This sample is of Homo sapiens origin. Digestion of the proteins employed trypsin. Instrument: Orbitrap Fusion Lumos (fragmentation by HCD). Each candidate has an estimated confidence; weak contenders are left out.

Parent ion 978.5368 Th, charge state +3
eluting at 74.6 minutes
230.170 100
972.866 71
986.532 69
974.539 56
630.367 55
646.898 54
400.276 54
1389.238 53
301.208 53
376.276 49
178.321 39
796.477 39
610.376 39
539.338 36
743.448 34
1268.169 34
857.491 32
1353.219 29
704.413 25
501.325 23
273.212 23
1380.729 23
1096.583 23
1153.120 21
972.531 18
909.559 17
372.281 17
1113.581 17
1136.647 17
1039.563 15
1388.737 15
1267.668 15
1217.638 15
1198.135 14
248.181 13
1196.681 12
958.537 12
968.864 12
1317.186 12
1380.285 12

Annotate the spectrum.
230.17 = intact tag, 273.21 = a1, 301.21 = b1, 372.28 = a2, 376.28 = y1, 400.28 = b2, 501.33 = b3, 539.34 = y2, 610.38 = y3, 630.37 = b4, 646.90 = y9 2+, 704.41 = y10 2+, 743.45 = b5, 796.48 = y5, 857.49 = b6, 909.56 = y6, 958.54 = a7, 972.53 = prec-H2O 3+, 972.87 = prec-NH3 3+, 974.54 = y15 2+, 986.53 = b7, 1196.68 = b9, 1198.14 = b20 2+, 1267.67 = y20 2+, 1268.17 = y20 2+ isotope, 1380.73 = b11-NH3

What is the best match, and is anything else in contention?
[+229.1629]-AVTELNEPLSNEDRNLLSVAYK[+229.1629] (99%)

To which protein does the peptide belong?
14-3-3 protein eta (YWHAH, Q04917), residues 29 to 50.

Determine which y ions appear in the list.
y1, y2, y3, y5, y6, y9, y10, y15 and y20.

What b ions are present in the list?
b1, b2, b3, b4, b5, b6, b7, b9 and b20.